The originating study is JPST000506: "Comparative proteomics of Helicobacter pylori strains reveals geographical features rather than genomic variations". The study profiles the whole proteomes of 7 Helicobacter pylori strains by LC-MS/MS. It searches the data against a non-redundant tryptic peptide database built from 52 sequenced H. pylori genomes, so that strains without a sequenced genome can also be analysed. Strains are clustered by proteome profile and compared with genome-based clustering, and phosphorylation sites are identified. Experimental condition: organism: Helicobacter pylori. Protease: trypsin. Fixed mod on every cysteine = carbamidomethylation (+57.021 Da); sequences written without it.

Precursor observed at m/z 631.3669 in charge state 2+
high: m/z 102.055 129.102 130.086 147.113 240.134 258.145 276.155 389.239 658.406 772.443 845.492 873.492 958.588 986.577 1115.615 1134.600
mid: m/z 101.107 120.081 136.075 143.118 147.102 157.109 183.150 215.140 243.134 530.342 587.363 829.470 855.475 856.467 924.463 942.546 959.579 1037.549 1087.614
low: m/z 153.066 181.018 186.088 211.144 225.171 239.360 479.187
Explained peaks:
y1 147.113
y1-H2O 129.102
y2-H2O 258.145
b8 873.492
y1-NH3 130.086
y2 276.155
b7 772.443
b10 1115.615
b9 986.577
b6 658.406
a8 845.492
y3 389.239
imm(E) 102.055
y10-H2O 1087.614
b5 587.363
b8-H2O 855.475
b8-NH3 856.467
b4 530.342
internal-TL 215.140
imm(K) 101.107
internal-LE 243.134
imm(F) 120.081
internal-AN 186.088
Suggested sequence: RIFIGANTLEK (confidence 0.99)
Mods: none; Molecular formula: C57H96N16O16; Monoisotopic mass: 1260.7190 Da; Matched intensity: 81%; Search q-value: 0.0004; Precursor neutral mass: 1260.719 Da; Residues whose order the peaks leave open: R1-I4